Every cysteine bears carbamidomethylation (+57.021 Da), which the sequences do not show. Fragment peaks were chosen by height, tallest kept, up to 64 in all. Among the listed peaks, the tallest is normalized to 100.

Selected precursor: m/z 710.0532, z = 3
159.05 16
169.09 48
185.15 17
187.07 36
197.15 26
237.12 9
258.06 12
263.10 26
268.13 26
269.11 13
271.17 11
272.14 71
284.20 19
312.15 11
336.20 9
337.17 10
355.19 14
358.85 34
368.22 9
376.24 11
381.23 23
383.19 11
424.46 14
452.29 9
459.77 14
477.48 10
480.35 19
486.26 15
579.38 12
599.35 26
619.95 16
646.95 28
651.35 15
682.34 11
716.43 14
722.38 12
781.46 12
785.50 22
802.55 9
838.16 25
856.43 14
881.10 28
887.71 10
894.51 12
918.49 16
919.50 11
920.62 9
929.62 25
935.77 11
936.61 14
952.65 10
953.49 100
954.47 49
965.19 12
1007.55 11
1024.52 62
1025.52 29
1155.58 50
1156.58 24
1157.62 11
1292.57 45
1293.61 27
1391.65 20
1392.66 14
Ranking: {"ADAPVALVVHMAPASVLVDSR(+10.01)": 0.99}
Formula: C87[13C]6H156N22[15N]4O28S | Theoretical neutral mass: 2127.1386 Da | Error: -0.4 ppm | Intensity explained: 57% | Bonds covered: 16 of 20 | Taxon: Homo sapiens | Precursor neutral mass: 2127.138 Da
Fragment assignments: 185.15 y1, 272.14 y2, 486.26 y4, 599.35 y5, 785.50 y7, 856.43 y8, 953.49 y9, 477.48 y9^2, 1024.52 y10, 1155.58 y11, 1292.57 y12, 646.95 y12^2, 1391.65 y13, 802.55 y15^2, 838.16 y16^2, 887.71 y17^2, 187.07 b2, 258.06 b3, 355.19 b4, 1007.55 y10-NH3, 337.17 b4-H2O, 579.38 b12-H2O^2, 159.05 a2, 954.47 y9 13C, 1025.52 y10 13C, 1156.58 y11 13C, 1293.61 y12 13C, 1392.66 y13 13C

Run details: The specimen is from Homo sapiens. Measurements were performed with Orbitrap Fusion as the instrument. Fragment masses are of low resolution, good to about 0.5 m/z.